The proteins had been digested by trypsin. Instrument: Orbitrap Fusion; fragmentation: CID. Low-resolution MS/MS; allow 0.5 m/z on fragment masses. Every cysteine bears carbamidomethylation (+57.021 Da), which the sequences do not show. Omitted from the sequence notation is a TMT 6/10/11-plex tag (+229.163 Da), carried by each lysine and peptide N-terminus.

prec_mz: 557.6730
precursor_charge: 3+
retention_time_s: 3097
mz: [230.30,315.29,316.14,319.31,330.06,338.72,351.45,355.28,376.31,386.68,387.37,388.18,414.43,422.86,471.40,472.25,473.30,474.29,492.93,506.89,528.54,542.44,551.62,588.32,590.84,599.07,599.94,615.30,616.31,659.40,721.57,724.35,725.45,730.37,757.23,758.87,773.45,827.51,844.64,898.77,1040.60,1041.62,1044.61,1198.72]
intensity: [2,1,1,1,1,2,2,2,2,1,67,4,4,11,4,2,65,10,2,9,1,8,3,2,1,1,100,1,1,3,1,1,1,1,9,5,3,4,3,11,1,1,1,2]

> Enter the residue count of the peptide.
It contains 10 residues.

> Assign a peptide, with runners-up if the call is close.
KADAPAADPK - confident, 99%

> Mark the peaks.
y(1) 376.31
y(2) 473.30
y(3) 588.32
y(4) 659.40
y(6)^2 414.43
y(7) 898.77
b(3) 773.45
b(3)^2 387.37
b(4) 844.64
b(4)^2 422.86
b(5)^2 471.40
b(6)^2 506.89
b(7)^2 542.44
b(8) 1198.72
b(8)^2 599.94
y(2) M+1 474.29

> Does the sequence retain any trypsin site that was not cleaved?
Yes, 1: after K1.

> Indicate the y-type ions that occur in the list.
y1, y2, y3, y4, y6 and y7.

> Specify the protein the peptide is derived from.
Emopamil-binding protein (PAPYR_9597, A0ABQ8UDK0), residues 182 to 191.